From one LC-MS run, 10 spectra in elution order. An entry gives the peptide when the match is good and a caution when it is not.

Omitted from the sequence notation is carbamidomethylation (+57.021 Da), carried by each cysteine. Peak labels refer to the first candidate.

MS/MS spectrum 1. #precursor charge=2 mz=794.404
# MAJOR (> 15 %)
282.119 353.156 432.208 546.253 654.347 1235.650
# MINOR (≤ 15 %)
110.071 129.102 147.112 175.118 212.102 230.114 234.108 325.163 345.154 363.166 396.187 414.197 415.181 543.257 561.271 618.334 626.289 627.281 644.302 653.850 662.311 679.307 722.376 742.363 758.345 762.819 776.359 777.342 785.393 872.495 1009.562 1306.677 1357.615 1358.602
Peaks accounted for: 175.118 -> y1+, 872.495 -> y9+, 1009.562 -> y10+, 1235.650 -> y12+, 618.334 -> y12++, 1306.677 -> y13+, 653.850 -> y13++, 722.376 -> y14++, 282.119 -> b3+, 353.156 -> b4+, 742.363 -> y15-NH3++, 325.163 -> a4+, 785.393 -> precursor-H2O++, 110.071 -> imm. H
Best hit: SGHAPEHGQVATALGR
ID confidence: 0.90

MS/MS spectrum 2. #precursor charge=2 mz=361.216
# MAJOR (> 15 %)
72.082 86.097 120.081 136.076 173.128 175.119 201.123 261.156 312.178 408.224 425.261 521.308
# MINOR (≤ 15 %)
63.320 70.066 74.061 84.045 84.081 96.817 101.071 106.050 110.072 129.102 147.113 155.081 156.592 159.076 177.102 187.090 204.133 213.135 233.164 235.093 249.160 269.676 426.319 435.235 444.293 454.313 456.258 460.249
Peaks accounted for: 147.113 -> y1+, 204.133 -> y2+, 261.156 -> y3+, 408.224 -> y4+, 521.308 -> y5+, 201.123 -> b2+, 129.102 -> y1-H2O+, 74.061 -> a1+, 173.128 -> a2+, 72.082 -> imm. V, 84.081 -> imm. K-NH3, 86.097 -> imm. L/I, 120.081 -> imm. F
Best hit: TVIFGGK
ID confidence: 0.99

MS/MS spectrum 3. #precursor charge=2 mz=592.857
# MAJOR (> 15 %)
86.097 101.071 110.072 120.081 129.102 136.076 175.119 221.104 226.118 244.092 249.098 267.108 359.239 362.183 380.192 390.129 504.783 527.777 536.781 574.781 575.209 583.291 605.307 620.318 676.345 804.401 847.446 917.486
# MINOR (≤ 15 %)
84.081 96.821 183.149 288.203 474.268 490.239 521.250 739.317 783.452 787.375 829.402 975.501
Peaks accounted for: 175.119 -> y1+, 288.203 -> y2+, 583.291 -> b5-NH3+, 86.097 -> imm. L/I, 101.071 -> imm. Q
Best hit: LRDQSIAIIR
ID confidence: 0.55
Other possibilities: other 0.45
Apparently also in the isolation window: EHLQAMDALR (2+), giving 267.108 -> b2+, 359.239 -> y3+, 380.192 -> b3+, 474.268 -> y4+, 605.307 -> y5+, 676.345 -> y6+, 804.401 -> y7+, 917.486 -> y8+

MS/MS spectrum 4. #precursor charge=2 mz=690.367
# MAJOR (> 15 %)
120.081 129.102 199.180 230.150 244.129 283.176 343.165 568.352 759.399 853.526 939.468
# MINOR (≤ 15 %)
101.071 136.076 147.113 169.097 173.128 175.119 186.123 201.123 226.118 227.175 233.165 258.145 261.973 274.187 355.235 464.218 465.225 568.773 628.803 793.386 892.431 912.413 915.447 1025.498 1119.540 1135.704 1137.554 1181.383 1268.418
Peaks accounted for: 175.119 -> y1+, 912.413 -> y7+, 1025.498 -> y8+, 227.175 -> b2+, 355.235 -> b3+, 568.773 -> y9-NH3++, 199.180 -> a2+, 101.071 -> imm. Q
Best hit: LLQLEDDLHQR
ID confidence: 0.90

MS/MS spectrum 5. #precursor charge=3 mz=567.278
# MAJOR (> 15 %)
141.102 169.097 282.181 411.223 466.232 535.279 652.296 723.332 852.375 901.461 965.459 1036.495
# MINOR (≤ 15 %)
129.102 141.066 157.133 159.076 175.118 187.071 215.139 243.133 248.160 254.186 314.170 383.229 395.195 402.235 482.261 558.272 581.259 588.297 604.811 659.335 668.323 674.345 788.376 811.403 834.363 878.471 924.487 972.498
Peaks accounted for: 175.118 -> y1+, 674.345 -> y6+, 811.403 -> y7+, 924.487 -> y8+, 604.811 -> y10++, 187.071 -> b2+, 159.076 -> a2+
Best hit: ADASFHFIHAEDIAR
ID confidence: 0.90

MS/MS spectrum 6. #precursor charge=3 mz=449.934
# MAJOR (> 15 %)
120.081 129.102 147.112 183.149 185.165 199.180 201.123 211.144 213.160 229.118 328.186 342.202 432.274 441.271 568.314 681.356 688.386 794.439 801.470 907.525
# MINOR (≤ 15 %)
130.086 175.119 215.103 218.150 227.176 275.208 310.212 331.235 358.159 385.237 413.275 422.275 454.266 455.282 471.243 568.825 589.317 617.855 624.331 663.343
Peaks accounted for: 147.112 -> y1+, 275.208 -> y2+, 422.275 -> y3+, 624.331 -> y5+, 681.356 -> y6+, 794.439 -> y7+, 907.525 -> y8+, 454.266 -> y8++, 617.855 -> y11++, 213.160 -> b2+, 328.186 -> b3+, 441.271 -> b4+, 129.102 -> y1-H2O+, 130.086 -> y1-NH3+, 663.343 -> y6-H2O+, 185.165 -> a2+, 413.275 -> a4+, 199.180 -> internal IL-CO, 201.123 -> internal DI-CO, 215.103 -> internal VD, 227.176 -> internal IL, 229.118 -> internal DI, 342.202 -> internal DIL, 120.081 -> imm. F
Best hit: IVDILLGSDFKK
ID confidence: 0.99

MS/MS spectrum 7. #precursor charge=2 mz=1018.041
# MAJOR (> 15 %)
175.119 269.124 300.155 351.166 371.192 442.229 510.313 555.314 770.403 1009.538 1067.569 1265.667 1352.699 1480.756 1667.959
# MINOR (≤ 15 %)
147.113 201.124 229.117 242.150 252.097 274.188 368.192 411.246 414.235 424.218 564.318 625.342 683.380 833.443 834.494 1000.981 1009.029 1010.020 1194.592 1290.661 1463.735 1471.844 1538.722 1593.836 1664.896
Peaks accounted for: 175.119 -> y1+, 274.188 -> y2+, 411.246 -> y3+, 510.313 -> y4+, 625.342 -> y5+, 1067.569 -> y9+, 1265.667 -> y11+, 1352.699 -> y12+, 1480.756 -> y13+, 1593.836 -> y14+, 229.117 -> b2+, 300.155 -> b3+, 371.192 -> b4+, 442.229 -> b5+, 555.314 -> b6+, 770.403 -> b8+, 1463.735 -> y13-NH3+, 424.218 -> b5-H2O+, 201.124 -> a2+, 414.235 -> a5+, 1009.029 -> precursor-H2O++, 242.150 -> internal LQ, 1009.538 -> precursor-H2O++ M+1
Best hit: DLAAALQSPTPTMIDVHVR
ID confidence: 0.99

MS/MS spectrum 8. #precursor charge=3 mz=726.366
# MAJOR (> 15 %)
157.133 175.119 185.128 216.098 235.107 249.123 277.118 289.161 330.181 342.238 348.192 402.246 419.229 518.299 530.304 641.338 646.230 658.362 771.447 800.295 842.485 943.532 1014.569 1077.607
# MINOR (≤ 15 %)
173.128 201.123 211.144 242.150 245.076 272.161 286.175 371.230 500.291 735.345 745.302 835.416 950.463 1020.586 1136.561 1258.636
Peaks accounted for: 175.119 -> y1+, 289.161 -> y2+, 402.246 -> y3+, 530.304 -> y4+, 658.362 -> y5+, 771.447 -> y6+, 842.485 -> y7+, 943.532 -> y8+, 1014.569 -> y9+, 1258.636 -> y11+, 235.107 -> b2+, 348.192 -> b3+, 419.229 -> b4+, 518.299 -> b5+, 641.338 -> y5-NH3+, 330.181 -> b3-H2O+, 500.291 -> b5-H2O+, 157.133 -> internal LA-CO, 173.128 -> internal SL-CO, 185.128 -> internal LA, 201.123 -> internal SL, 242.150 -> internal LQ, 245.076 -> internal DE, 272.161 -> internal SLA, 286.175 -> internal TAL, 371.230 -> internal SLAV
Best hit: FSLAVSGEGADEATALQQLNR
ID confidence: 0.99

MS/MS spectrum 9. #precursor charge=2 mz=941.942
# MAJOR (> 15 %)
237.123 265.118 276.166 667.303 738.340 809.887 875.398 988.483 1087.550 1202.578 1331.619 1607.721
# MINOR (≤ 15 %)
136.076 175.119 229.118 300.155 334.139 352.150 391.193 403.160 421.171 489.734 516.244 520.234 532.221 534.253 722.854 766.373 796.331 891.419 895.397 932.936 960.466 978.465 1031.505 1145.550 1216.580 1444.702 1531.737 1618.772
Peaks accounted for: 175.119 -> y1+, 276.166 -> y2+, 391.193 -> y3+, 520.234 -> y4+, 667.303 -> y5+, 738.340 -> y6+, 875.398 -> y7+, 988.483 -> y8+, 1087.550 -> y9+, 1202.578 -> y10+, 1331.619 -> y11+, 1444.702 -> y12+, 722.854 -> y12++, 1531.737 -> y13+, 766.373 -> y13++, 1618.772 -> y14+, 809.887 -> y14++, 891.419 -> y15++, 265.118 -> b2+, 352.150 -> b3+, 796.331 -> b7+, 895.397 -> b8+, 1145.550 -> b10+, 1216.580 -> b11+, 1607.721 -> b14+, 334.139 -> b3-H2O+, 421.171 -> b4-H2O+, 534.253 -> b5-H2O+, 237.123 -> a2+, 932.936 -> precursor-H2O++, 136.076 -> imm. Y
Best hit: TYSSLEDVIHAFEDTR
ID confidence: 0.99

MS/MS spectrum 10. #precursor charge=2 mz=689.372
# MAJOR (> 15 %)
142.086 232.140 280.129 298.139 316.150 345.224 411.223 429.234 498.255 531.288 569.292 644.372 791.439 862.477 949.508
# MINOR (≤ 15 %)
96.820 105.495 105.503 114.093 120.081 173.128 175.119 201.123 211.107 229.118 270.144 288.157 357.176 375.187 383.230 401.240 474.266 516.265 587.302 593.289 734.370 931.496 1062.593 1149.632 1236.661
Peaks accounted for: 175.119 -> y1+, 232.140 -> y2+, 345.224 -> y3+, 474.266 -> y4+, 531.288 -> y5+, 644.372 -> y6+, 791.439 -> y7+, 862.477 -> y8+, 949.508 -> y9+, 1062.593 -> y10+, 1149.632 -> y11+, 1236.661 -> y12+, 142.086 -> b1+, 229.118 -> b2+, 316.150 -> b3+, 429.234 -> b4+, 516.265 -> b5+, 587.302 -> b6+, 734.370 -> b7+, 931.496 -> y9-H2O+, 211.107 -> b2-H2O+, 298.139 -> b3-H2O+, 411.223 -> b4-H2O+, 498.255 -> b5-H2O+, 569.292 -> b6-H2O+, 114.093 -> a1+, 201.123 -> a2+, 288.157 -> a3+, 401.240 -> a4+, 357.176 -> internal GEIG, 375.187 -> internal SSLS, 120.081 -> imm. F
Best hit: (ac)-VSSLSAFLGEIGR
ID confidence: 0.99

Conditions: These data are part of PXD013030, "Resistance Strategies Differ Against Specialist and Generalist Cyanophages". Sample details: organism: Synechococcus; treatment: uninfected. For digestion, trypsin was used. Fragmentation: HCD; instrument: Q Exactive.